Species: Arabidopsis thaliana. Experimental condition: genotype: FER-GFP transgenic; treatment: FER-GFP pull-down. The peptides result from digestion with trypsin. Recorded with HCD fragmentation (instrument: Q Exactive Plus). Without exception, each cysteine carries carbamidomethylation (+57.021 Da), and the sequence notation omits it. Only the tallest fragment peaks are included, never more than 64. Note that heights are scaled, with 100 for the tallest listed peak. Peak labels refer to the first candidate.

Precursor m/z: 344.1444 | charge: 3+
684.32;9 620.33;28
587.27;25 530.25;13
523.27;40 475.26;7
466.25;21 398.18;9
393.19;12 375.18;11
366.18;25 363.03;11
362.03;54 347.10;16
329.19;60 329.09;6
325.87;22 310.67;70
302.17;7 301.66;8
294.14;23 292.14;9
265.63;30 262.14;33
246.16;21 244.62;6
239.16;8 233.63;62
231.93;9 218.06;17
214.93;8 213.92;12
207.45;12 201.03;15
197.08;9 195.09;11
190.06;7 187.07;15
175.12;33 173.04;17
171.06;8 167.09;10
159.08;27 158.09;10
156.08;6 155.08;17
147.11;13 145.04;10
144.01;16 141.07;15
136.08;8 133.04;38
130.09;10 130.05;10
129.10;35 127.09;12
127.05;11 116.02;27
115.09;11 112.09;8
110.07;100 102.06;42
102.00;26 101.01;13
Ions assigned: {"175.12": "y1", "246.16": "y2", "393.19": "y3", "530.25": "y4", "265.63": "y4²⁺", "587.27": "y5", "294.14": "y5²⁺", "684.32": "y6", "218.06": "b2", "347.10": "b3", "158.09": "y1-NH3", "329.19": "y3-CH4SO", "375.18": "y3-H2O", "466.25": "y4-CH4SO", "233.63": "y4-CH4SO²⁺", "523.27": "y5-CH4SO", "262.14": "y5-CH4SO²⁺", "620.33": "y6-CH4SO", "398.18": "y7-H2O²⁺", "329.09": "b3-H2O", "133.04": "a1", "190.06": "a2", "292.14": "int(PGH)", "102.06": "E immonium", "110.07": "H immonium", "112.09": "R-NH3 immonium"}
Suggested sequence: CGEPGHM(+15.99)AR
Assignment confidence: secure
Also possible: none
PTMs: oxidation on M7; Formula: C39H63N15O14S2; Calculated mass: 1029.4120 Da; Precursor error: -0.6 ppm; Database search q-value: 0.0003; Stretches of unproven order: C1-G2